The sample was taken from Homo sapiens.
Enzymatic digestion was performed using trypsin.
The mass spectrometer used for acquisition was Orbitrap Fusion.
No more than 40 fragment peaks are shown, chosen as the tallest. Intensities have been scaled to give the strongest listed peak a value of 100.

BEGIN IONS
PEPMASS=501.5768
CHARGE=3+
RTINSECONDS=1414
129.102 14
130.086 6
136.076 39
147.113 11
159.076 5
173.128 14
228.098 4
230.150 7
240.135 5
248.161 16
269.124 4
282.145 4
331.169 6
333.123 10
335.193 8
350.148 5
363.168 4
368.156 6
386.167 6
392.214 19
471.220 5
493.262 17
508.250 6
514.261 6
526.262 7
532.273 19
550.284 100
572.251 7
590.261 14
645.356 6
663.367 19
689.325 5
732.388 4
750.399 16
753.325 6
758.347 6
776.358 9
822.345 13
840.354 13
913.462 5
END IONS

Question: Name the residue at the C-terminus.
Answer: K = lysine.

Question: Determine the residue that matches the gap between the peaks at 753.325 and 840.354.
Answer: The separation is 87.029, consistent with serine (S) at residue mass 87.032.

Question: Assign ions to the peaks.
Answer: y1 (147.113) | y2 (248.161) | y3 (335.193) | y4 (392.214) | y5 (493.262) | y6 (550.284) | y7 (663.367) | y8 (750.399) | y9 (913.462) | b3 (333.123) | b5 (590.261) | b6 (753.325) | b7 (840.354) | y1-H2O (129.102) | y1-NH3 (130.086) | y2-H2O (230.150) | y6-H2O (532.273) | y7-H2O (645.356) | y8-H2O (732.388) | b3-CH4SO (269.124) | b5-CH4SO (526.262) | b5-H2O (572.251) | b6-CH4SO (689.325) | b6-H2O^2+ (368.156) | b7-CH4SO (776.358) | b7-H2O (822.345) | int. GT (159.076) | Y immonium (136.076)

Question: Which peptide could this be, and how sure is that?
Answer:
* M[Oxidation]GQKEYSIGTGSTK | high